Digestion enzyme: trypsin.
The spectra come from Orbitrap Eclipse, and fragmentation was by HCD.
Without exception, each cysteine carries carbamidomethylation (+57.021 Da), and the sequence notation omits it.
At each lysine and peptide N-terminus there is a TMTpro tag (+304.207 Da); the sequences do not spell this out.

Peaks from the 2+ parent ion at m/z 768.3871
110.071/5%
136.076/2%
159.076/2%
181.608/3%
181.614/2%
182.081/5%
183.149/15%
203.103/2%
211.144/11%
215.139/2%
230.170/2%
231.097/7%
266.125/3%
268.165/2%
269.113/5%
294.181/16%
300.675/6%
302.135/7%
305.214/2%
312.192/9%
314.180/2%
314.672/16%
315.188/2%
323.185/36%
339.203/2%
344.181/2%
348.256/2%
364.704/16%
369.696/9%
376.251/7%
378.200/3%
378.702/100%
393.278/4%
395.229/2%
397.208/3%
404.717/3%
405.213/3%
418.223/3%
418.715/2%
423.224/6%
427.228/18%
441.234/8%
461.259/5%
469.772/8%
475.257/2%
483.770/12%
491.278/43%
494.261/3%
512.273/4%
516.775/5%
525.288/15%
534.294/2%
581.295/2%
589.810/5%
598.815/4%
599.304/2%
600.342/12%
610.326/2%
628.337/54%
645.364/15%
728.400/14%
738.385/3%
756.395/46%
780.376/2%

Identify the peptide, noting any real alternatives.
1. ADHQPLTEASY [near certain]

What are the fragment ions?
- y1, 182.081
- y2, 269.113
- y7, 780.376
- b1, 376.251
- b2, 491.278
- b3, 628.337
- b4, 756.395
- b5++, 427.228
- b6++, 483.770
- b7++, 534.294
- b8++, 598.815
- b3-H2O, 610.326
- b4-H2O, 738.385
- b5-H2O++, 418.223
- b5-NH3++, 418.715
- b6-NH3++, 475.257
- b7-H2O++, 525.288
- b8-H2O++, 589.810
- a1, 348.256
- a3, 600.342
- a4, 728.400
- int(AS), 159.076
- int(PL-CO), 183.149
- int(TE-CO), 203.103
- int(PL), 211.144
- int(LT), 215.139
- int(TE), 231.097
- int(HQ), 266.125
- int(PLT-H2O), 294.181
- int(TEA), 302.135
- int(PLT), 312.192
- int(QPL), 339.203
- int(LTE), 344.181
- int(PLTE), 441.234
- int(PLTEA), 512.273
- int(PLTEAS), 599.304
- Imm-H, 110.071
- Imm-Y, 136.076
- intact tag, 305.214

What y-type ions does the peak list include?
y1, y2 and y7.